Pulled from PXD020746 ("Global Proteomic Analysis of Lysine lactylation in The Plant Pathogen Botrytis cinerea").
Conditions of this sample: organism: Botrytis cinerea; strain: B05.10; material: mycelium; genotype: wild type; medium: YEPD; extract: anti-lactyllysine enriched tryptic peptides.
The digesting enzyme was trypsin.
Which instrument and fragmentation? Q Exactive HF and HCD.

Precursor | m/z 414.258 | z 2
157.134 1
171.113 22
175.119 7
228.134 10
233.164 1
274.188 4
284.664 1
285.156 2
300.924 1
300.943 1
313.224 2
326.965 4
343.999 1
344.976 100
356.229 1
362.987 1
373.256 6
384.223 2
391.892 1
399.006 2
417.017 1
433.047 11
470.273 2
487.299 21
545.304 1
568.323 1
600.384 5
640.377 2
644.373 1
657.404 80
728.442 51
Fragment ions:
| m/z | ion |
|---|---|
| 171.113 | b2 |
| 175.119 | y1 |
| 228.134 | b3 |
| 274.188 | y2 |
| 285.156 | int(GLN) |
| 356.229 | y3-NH3 |
| 373.256 | y3 |
| 384.223 | int(GLNV) |
| 470.273 | y4-NH3 |
| 487.299 | y4 |
| 600.384 | y5 |
| 640.377 | y6-NH3 |
| 657.404 | y6 |
| 728.442 | y7 |
Candidates, best first:
1. VAGLNVVR [firm, 99%]
Modified residues: none; Elemental formula: C36H66N12O10; Calculated monoisotopic mass: 826.5025 Da; Share of listed intensity explained: 61%; Bonds covered: 7 of 7; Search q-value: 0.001; Measured neutral mass: 826.501 Da